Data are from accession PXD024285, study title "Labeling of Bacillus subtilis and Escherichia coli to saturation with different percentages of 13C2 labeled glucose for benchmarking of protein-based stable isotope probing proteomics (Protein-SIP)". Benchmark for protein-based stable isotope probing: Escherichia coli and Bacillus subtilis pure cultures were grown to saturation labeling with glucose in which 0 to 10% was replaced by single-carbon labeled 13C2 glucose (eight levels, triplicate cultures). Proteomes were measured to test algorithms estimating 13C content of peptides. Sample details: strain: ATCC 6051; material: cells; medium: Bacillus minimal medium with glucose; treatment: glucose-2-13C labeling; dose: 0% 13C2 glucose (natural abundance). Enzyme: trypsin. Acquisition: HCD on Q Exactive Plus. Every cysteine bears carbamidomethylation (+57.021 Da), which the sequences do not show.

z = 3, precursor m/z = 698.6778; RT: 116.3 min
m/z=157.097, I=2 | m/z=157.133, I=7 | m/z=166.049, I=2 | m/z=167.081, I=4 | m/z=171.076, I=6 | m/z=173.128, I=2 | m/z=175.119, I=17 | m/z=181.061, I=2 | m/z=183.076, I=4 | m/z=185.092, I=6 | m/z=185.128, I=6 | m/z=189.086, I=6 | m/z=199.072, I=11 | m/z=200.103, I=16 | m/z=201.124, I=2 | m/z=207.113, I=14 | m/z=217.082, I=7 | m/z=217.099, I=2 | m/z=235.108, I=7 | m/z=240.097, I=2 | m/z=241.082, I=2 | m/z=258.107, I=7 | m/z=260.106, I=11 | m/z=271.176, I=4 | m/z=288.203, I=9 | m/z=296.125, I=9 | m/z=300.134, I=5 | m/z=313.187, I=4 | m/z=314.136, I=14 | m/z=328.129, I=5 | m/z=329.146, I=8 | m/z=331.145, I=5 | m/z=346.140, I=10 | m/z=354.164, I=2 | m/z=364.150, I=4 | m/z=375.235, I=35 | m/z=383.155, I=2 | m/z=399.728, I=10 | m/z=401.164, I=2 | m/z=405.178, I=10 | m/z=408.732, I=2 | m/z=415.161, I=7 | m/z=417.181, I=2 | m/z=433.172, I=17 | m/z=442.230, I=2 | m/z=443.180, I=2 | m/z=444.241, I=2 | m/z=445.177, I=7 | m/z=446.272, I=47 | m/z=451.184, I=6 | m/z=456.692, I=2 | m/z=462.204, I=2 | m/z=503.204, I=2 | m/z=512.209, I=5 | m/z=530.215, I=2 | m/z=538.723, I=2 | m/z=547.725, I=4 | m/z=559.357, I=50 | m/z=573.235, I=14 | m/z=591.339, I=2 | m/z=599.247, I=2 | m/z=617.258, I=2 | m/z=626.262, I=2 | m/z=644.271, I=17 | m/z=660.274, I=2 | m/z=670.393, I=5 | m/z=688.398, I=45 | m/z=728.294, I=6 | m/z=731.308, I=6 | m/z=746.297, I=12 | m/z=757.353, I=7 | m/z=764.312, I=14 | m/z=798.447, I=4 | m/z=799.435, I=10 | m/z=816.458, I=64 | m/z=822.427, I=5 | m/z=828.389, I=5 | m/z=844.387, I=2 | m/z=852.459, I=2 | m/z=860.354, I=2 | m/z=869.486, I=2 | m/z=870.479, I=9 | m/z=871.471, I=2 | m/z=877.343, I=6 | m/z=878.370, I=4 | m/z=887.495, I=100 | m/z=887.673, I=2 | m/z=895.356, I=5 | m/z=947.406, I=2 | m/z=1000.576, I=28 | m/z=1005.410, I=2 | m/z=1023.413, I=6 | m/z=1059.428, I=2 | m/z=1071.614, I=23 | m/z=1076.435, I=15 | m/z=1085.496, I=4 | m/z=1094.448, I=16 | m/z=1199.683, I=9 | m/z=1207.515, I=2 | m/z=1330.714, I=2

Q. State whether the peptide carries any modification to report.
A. No.

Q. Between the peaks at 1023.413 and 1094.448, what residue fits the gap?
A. The match is alanine (A): gap 71.035, residue mass 71.037.

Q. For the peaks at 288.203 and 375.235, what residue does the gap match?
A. It works out to 87.032, which fits serine (S) (residue mass 87.032).

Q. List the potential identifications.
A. ESFSPSEMQAIAQELASLR - 99%

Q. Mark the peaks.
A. 887.495 = y8 | 816.458 = y7 | 559.357 = y5 | 446.272 = y4 | 688.398 = y6 | 375.235 = y3 | 1000.576 = y9 | 1071.614 = y10 | 644.271 = internal PSEMQA | 433.172 = b4-H2O | 175.119 = y1 | 200.103 = internal QA | 1094.448 = b10 | 1076.435 = b10-H2O | 207.113 = internal SF-CO | 573.235 = internal PSEMQ | 314.136 = internal PSE | 764.312 = b7 | 746.297 = b7-H2O | 199.072 = b2-H2O | 260.106 = internal MQ | 799.435 = y7-NH3 | 399.728 = y7-H2O++ | 346.140 = b3-H2O | 288.203 = y2 | 296.125 = internal PSE-H2O | 1199.683 = y11 | 329.146 = internal AQE | 157.133 = internal AI-CO | 258.107 = internal QE | 235.108 = internal SF | 445.177 = internal PSEM | 217.082 = b2 | 185.092 = internal SP | 185.128 = internal AI | 1023.413 = b9 | 451.184 = b4 | 877.343 = b8-H2O | 189.086 = a2 | 822.427 = y15++ | 331.145 = internal MQA | 895.356 = b8 | 670.393 = y6-H2O | 167.081 = internal SP-H2O | 364.150 = b3 | 271.176 = y2-NH3 | 798.447 = y7-H2O | 313.187 = internal QAI | 591.339 = y11-H2O++ | 869.486 = y8-H2O | 442.230 = internal IAQE | 408.732 = y7++ | 217.099 = internal SF-H2O | 617.258 = b6-H2O | 157.097 = internal SP-CO | 173.128 = internal SL-CO | 201.124 = internal SL | 1330.714 = y12 | 401.164 = internal SPSE | 240.097 = internal QE-H2O

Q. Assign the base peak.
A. The signal at m/z 887.495 corresponds to y8, namely the last 8 residues (AQELASLR), charge 1+.

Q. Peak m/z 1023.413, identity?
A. m/z 1023.413: b9, the first 9 residues (ESFSPSEMQ), charge 1+.

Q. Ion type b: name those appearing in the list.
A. b2, b3, b4, b7, b8, b9 and b10.

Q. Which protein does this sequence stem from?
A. UPF0435 protein YfkK (yfkK, O35019, Bacillus subtilis), residues 52 to 70.